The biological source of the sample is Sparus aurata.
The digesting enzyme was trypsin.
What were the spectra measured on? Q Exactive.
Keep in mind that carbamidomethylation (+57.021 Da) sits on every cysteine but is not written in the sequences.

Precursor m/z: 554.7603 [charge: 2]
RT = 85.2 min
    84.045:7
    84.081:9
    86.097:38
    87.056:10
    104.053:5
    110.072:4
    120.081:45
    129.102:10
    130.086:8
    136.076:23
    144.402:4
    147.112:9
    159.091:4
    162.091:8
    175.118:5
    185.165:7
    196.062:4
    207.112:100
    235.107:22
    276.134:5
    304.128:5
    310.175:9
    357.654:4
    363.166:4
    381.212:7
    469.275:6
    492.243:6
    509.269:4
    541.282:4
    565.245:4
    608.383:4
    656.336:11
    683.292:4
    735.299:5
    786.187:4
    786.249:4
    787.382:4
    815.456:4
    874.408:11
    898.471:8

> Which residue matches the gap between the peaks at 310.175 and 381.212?
The spacing comes out at 71.037. That corresponds to alanine (A), residue mass 71.037.

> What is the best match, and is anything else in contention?
SFSMFQAYK
Confidence in the match: 99%

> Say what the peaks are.
imm(Q-17) = 84.045 | imm(K-17) = 84.081 | imm(M) = 104.053 | imm(F) = 120.081 | y1-18 = 129.102 | y1-17 = 130.086 | imm(Y) = 136.076 | y1 = 147.112 | a2 = 207.112 | b2 = 235.107 | internal FQ = 276.134 | b3-18 = 304.128 | y2 = 310.175 | internal QAY = 363.166 | y3 = 381.212 | y4-17 = 492.243 | y4 = 509.269 | y5 = 656.336 | y6 = 787.382 | y7 = 874.408

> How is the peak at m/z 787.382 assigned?
The signal at m/z 787.382 corresponds to y6, namely the last 6 residues (MFQAYK), charge 1+.

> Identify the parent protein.
Zgc:162396 (zgc:162396, A0A671VYS5), residues 218 to 226.

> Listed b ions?
b2.